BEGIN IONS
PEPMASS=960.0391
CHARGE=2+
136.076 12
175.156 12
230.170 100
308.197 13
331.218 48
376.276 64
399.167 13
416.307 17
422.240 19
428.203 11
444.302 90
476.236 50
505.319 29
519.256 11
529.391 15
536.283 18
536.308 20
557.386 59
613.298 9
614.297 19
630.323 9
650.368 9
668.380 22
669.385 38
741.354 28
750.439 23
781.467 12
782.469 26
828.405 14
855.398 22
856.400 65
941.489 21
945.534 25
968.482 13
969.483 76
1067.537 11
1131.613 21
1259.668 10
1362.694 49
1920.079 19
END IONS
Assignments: 376.276 -> y1, 536.308 -> y2, 750.439 -> y4, 1362.694 -> y9, 331.218 -> b1, 444.302 -> b2, 557.386 -> b3, 416.307 -> a2, 529.391 -> a3, 399.167 -> internal-PWD, 230.170 -> intact tag
Matches:
* [+229.1629]-TIIPWDVDTIC[+57.0215]K[+229.1629]: near certain, 99%
Elemental formula: C82[13C]8H145N17[15N]2O24S; Theoretical neutral mass: 1918.0640 Da; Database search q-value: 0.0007; Species: Homo sapiens; Measured neutral mass: 1918.064 Da; Order taken from the database: P4-D8, T9-I10

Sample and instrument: Derived from Homo sapiens. Recorded for this sample: material: esophageal biopsy; multiplexed: Barrett's esophagus, paired adjacent normal and non-Barrett's control biopsies. The digestion used trypsin. Instrument: Q Exactive HF-X. The peak lists were processed by MaxQuant, which moves fragments of known charge to their 1+ m/z.